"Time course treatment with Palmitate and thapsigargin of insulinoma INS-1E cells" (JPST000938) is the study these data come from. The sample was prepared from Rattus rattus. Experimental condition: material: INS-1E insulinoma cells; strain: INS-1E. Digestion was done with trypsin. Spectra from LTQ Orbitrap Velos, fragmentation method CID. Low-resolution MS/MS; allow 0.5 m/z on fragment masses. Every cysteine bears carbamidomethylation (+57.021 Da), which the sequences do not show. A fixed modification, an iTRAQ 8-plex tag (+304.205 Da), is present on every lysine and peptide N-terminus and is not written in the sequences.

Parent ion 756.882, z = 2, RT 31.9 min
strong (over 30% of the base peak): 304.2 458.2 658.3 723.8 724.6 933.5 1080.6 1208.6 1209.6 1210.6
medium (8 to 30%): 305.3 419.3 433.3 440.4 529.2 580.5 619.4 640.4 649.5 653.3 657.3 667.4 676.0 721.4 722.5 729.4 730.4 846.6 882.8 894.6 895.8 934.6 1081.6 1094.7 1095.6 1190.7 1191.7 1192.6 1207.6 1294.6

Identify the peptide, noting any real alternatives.
QFSVQAEDER - 0.99

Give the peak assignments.
304.2 [y2], 419.3 [y3], 433.3 [b1], 580.5 [b2], 619.4 [y5], 649.5 [b3-18], 667.4 [b3], 729.4 [y6-18], 846.6 [y7], 894.6 [b5], 895.8 [b5 13C], 933.5 [y8], 934.6 [y8 13C], 1080.6 [y9], 1081.6 [y9 13C], 1094.7 [b7], 1095.6 [b7 13C], 1191.7 [b8-18], 1209.6 [b8], 1210.6 [b8 13C]

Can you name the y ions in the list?
y2, y3, y5, y7, y8 and y9.

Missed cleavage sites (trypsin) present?
Missed sites: 0.

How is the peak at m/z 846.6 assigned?
m/z 846.6 = y7; the last 7 residues (VQAEDER), charge 1+.